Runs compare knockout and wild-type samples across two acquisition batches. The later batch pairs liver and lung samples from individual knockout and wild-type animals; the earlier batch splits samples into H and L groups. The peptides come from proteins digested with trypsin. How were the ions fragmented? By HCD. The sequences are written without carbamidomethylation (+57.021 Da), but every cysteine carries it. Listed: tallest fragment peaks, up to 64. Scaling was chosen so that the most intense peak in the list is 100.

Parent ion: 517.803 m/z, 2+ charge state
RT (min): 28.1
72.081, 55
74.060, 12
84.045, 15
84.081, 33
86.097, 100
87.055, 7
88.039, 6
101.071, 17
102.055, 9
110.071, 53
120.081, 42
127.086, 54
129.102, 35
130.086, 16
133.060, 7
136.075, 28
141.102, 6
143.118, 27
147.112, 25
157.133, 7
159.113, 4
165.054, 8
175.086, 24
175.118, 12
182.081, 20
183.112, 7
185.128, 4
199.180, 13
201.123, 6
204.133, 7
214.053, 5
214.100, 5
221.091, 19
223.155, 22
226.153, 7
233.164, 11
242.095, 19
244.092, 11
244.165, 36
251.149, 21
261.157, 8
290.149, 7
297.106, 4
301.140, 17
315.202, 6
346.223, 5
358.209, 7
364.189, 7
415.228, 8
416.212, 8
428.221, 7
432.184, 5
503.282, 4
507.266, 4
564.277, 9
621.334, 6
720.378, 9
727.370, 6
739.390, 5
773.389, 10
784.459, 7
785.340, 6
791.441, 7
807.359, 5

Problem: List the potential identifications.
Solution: HLLEQVAPK
Assignment confidence: 0.98
Lower-ranked matches: -

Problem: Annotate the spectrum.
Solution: 72.081 -> imm(V) | 84.045 -> imm(E-H2O) | 84.081 -> imm(K-NH3) | 86.097 -> imm(L/I) | 101.071 -> imm(Q) | 102.055 -> imm(E) | 110.071 -> imm(H) | 129.102 -> y1-H2O | 130.086 -> y1-NH3 | 147.112 -> y1 | 223.155 -> a2 | 226.153 -> y2-H2O | 244.165 -> y2 | 251.149 -> b2 | 315.202 -> y3 | 346.223 -> b3-H2O | 621.334 -> b5 | 784.459 -> y7 | 791.441 -> b7

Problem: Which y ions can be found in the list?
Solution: y1, y2, y3 and y7.

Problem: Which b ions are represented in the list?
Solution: b2, b5 and b7.

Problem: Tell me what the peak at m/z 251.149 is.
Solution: You are looking at b2 at m/z 251.149, which corresponds to the first 2 residues (HL), charge 1+.